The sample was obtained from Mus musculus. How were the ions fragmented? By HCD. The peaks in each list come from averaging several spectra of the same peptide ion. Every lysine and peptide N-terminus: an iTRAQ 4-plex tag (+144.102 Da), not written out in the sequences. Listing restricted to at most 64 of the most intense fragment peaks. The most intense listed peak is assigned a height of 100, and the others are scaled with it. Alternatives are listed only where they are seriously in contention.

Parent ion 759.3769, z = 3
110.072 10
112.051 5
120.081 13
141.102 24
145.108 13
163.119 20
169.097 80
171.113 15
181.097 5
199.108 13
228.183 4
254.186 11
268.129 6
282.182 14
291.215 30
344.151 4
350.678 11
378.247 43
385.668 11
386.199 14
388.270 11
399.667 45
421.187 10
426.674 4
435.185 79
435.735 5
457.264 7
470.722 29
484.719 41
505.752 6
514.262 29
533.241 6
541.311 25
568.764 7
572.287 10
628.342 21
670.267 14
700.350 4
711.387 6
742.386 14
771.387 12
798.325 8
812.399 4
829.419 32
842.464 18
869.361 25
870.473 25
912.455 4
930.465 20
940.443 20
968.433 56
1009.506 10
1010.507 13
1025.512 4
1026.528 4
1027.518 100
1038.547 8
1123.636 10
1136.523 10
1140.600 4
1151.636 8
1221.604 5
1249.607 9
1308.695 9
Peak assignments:
* 291.215 = y1 +K
* 378.247 = y2 +S
* 541.311 = y3 +Y
* 628.342 = y4 +S
* 742.386 = y5 +N
* 829.419 = y6 +S
* 930.465 = y7 +T
* 1027.518 = y8 +P
* 514.262 = y8²⁺
* 1140.600 = y9 +I
* 1308.695 = y11 +PA
* 670.267 = b4
* 798.325 = b5 +Q
* 399.667 = b5²⁺
* 869.361 = b6 +A
* 435.185 = b6²⁺
* 968.433 = b7 +V
* 484.719 = b7²⁺
* 533.241 = b8²⁺ +P
* 1136.523 = b9 +A
* 568.764 = b9²⁺
* 1249.607 = b10 +I
* 812.399 = y6-NH3
* 912.455 = y7-H2O
* 1009.506 = y8-H2O
* 505.752 = y8-NH3²⁺
* 457.264 = b3-H3PO4
* 572.287 = b4-H3PO4
* 700.350 = b5-H3PO4
* 350.678 = b5-H3PO4²⁺
* 771.387 = b6-H3PO4
* 386.199 = b6-H3PO4²⁺
* 426.674 = b6-NH3²⁺
* 435.735 = b7-H3PO4²⁺
* 1038.547 = b9-H3PO4
* 1151.636 = b10-H3PO4
* 940.443 = a7
* 1221.604 = a10
* 141.102 = int PA-CO
* 169.097 = int PA
* 171.113 = int AV
* 181.097 = int PT-H2O
* 199.108 = int PT
* 282.182 = int PAI
* 145.108 = intact tag
Best candidate: RS(ph)SDQAVPAIPTSNSYSK
Match probability: 0.50
Alternatives: RSS(ph)DQAVPAIPTSNSYSK (0.50)
The fragments leave the site open.
Organism: Mus musculus